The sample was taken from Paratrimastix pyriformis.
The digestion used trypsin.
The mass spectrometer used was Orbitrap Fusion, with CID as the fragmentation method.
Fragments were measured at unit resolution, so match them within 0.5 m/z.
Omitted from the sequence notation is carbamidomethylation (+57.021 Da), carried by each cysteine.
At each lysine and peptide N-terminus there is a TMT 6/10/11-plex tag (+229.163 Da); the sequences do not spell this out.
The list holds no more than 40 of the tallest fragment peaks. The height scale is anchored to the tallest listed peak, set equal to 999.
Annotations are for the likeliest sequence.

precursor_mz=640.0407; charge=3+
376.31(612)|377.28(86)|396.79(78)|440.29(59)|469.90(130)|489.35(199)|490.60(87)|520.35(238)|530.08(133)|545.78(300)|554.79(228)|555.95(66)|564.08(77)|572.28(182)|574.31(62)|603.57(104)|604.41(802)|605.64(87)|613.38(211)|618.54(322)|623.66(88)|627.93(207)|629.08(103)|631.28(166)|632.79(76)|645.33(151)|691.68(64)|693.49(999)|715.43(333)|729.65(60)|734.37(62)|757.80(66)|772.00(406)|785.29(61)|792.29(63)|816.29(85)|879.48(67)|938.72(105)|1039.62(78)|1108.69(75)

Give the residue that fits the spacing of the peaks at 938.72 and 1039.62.
The difference is 100.90, which corresponds to threonine (T), residue mass 101.05.

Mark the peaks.
y1 +K 376.31
y2 +I 489.35
y4 +GM[Oxidation] 693.49
y5 2+ +V 396.79
y6 +S 879.48
y6 2+ 440.29
b4 574.31
b5 +A 645.33
b8 +PPV 938.72
b8 2+ 469.90
b9 +T 1039.62
b9 2+ 520.35
b10 2+ +S 564.08
b11 2+ +V 613.38
b13 2+ +GM[Oxidation] 715.43
b14 2+ +I 772.00
y3-H2O 618.54
b10-H2O 1108.69
b10-H2O 2+ 554.79
b11-H2O 2+ 604.41
b12-H2O 2+ 632.79
y1 isotope 377.28

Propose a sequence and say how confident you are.
GLSSAPPVTSVGM[Oxidation]IK (prob. 0.99)

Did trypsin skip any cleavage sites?
Zero.

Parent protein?
dihydropyrimidine dehydrogenase (NADP(+)) (PAPYR_7651, A0ABQ8UI72), residues 533 to 547.